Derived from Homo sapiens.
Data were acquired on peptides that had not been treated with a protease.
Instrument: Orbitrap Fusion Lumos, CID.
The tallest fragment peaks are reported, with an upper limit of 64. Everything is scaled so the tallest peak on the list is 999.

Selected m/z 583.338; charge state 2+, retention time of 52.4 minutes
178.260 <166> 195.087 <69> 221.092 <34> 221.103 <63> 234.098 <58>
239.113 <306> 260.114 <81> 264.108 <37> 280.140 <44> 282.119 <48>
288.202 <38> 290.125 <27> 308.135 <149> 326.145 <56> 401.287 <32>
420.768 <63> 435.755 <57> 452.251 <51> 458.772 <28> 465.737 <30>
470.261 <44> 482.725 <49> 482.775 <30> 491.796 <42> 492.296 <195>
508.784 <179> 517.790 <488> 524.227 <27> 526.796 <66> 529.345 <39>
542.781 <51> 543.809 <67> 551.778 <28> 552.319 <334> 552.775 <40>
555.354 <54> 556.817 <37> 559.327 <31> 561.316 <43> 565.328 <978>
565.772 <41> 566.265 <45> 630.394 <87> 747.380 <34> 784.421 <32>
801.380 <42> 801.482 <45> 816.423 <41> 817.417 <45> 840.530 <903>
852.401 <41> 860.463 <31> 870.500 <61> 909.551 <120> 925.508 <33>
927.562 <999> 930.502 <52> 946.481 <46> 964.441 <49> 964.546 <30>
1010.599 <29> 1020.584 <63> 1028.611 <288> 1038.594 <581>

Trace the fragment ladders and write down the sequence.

Precursor record: m/z 583.338 | charge 2+ | neutral mass 1164.661 Da.

Series: y; read from: C-terminus; start: water plus a proton (19.018):
y2 288.202: +269.184 = a gap that may be L/I + R (this step gives no order)
y3 401.287: +113.085 = L/I
y4 529.345: +128.058 = Q
y5 630.394: +101.049 = T
y7 840.530: +210.136 = a gap that may be L/I + P (this step gives no order)
y8 927.562: +87.032 = S
y9 1028.611: +101.049 = T
From the last y ion to the intact peptide (MH+): 137.06 = H

b fragments, read from the N-terminus, starting with one proton (1.007):
b2 239.113: +238.106 = a gap that may be H + T (this step gives no order)
b3 326.145: +87.032 = S

From these steps alone: HTS(210.136 Da)TQL(269.184 Da). Each L may be isoleucine.

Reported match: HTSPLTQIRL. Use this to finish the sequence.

PL weighs 210.137, for the gap of 210.136.
RL weighs 269.185, for the gap of 269.184.
Its calculated mass is 1164.662 Da, and the precursor gives 1164.661.

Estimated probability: 0.99
Fragment matches: 927.56 is y8, 840.53 is y7, 517.79 is b9(2+), 239.11 is b2, 1028.61 is y9, 508.78 is b9-H2O(2+), 308.14 is b3-H2O, 909.55 is y8-H2O, 630.39 is y5, 221.10 is b2-H2O, 420.77 is y7(2+), 326.15 is b3, 529.35 is y4, 288.20 is y2, 747.38 is b7-H2O, 401.29 is y3, 860.46 is b8-H2O, 1010.60 is y9-H2O